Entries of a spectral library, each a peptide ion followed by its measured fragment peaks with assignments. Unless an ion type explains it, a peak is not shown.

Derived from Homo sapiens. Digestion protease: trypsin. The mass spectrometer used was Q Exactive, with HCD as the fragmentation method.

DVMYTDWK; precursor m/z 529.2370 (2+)
104.05	130 "Imm-M"
129.10	16 "y1-H2O+"
136.08	17 "Imm-Y"
147.11	31 "y1+"
159.09	32 "Imm-W"
187.11	1000 "a2+"
215.10	320 "b2+"
267.11	71 "internal MY-CO"
295.11	46 "internal MY"
316.16	11 "y2-NH3+"
333.19	279 "y2+"
346.14	45 "b3+"
380.14	19 "internal YTD"
448.22	56 "y3+"
511.18	44 "internal MYTD"
531.25	13 "y4-H2O+"
549.26	184 "y4+"
694.31	40 "y5-H2O+"
712.32	342 "y5+"
825.35	14 "y6-H2O+"
843.37	479 "y6+"
How sure: very high